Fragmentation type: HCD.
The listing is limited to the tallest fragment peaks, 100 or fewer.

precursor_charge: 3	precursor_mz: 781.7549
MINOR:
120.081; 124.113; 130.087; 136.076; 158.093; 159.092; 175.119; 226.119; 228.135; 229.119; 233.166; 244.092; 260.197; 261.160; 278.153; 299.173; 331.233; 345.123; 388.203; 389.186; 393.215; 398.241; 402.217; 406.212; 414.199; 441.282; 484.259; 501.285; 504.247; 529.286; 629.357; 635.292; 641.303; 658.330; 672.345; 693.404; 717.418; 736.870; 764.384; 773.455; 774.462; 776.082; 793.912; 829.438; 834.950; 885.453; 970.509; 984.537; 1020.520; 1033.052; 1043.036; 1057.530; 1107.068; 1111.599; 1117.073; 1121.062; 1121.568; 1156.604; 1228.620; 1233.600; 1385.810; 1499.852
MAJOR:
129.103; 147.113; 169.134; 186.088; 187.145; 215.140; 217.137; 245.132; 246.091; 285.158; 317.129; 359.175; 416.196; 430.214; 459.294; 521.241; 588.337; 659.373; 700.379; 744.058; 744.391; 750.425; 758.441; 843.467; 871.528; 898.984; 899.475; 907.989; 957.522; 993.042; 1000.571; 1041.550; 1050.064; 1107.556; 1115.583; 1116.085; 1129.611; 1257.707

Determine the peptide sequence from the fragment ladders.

With a charge of 3+, the precursor at m/z 781.7549 amounts to 2342.243 Da as a neutral molecule.

y ladder as read from the C-terminus, with water plus a proton (19.018) as the base:
y1 147.113: +128.095 = K
y2 260.197: +113.084 = L/I
y3 331.233: +71.036 = A
y4 459.294: +128.061 = Q
y5 588.337: +129.043 = E
y6 659.373: +71.036 = A
y7 758.441: +99.068 = V
y8 871.528: +113.087 = L/I
y9 1000.571: +129.043 = E
y10 1129.611: +129.040 = E
y11 1257.707: +128.096 = K
y12 1385.810: +128.103 = K
y13 1499.852: +114.042 = N
Step from the last y ion to MH+: 843.40 = a gap that this step does not resolve

b ladder from the N-terminus, baseline proton = 1.007:
b2 245.132: +244.125 = possibly F + P, or L/I + M (order not shown)
b3 359.175: +114.043 = N
b4 430.214: +71.039 = A
b5 529.286: +99.072 = V
b6 658.330: +129.044 = E

The complement of y 1499.852 lies 186.08 from b 658.330: W

Result: <gap 244.125>NAVEWNKKEELVAEQALK, incomplete where a mass is shown. Each L may be isoleucine.

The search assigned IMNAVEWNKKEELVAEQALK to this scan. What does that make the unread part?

Gap 244.125 -> IM (244.125)
Whole peptide: calculated 2342.230 Da, measured 2342.243.

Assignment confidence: 99%
Identified fragments:
a(2) 217.137
y(18)^2 1050.064
y(6) 659.373
y(16)^2 957.522
y(15)^2 907.989
y(19)^2 M+1 1116.085
y(7) 758.441
b(3) 359.175
b(2) 245.132
y(17)^2 993.042
y(14)^2 843.467
y(19)^2 1115.583
y(10) 1129.611
y(19)^3 M+1 744.391
b(4) 430.214
y(8) 871.528
y(18)-NH3^2 1041.550
y(1)-H2O 129.103
y(18)^3 700.379
y(9) 1000.571
int(MNA) 317.129
y(19)^3 744.058
y(11) 1257.707
int(MN) 246.091
y(1) 147.113
y(4) 459.294
y(5) 588.337
int(NA) 186.088
int(NAV) 285.158
y(15)-H2O^2 898.984
y(15)-NH3^2 899.475
y(13)^2 750.425
int(MNAV) 416.196
y(2) 260.197
immonium W 159.092
y(3) 331.233
int(NAVE) 414.199
b(5) 529.286
y(1)-NH3 130.087
a(4) 402.217
b(12)^2 736.870
y(11)^2 629.357
y(12)^2 693.404
parent-NH3^3 776.082
int(NA-CO) 158.093
b(11)^2 672.345
y(14)-NH3^2 834.950
y(17)-NH3^2 984.537
y(12) 1385.810
a(5) 501.285
b(6) 658.330
y(4)-H2O 441.282
int(VE) 229.119
b(6)-NH3 641.303
y(19)-NH3^2 1107.068
y(10)-H2O 1111.599
y(13) 1499.852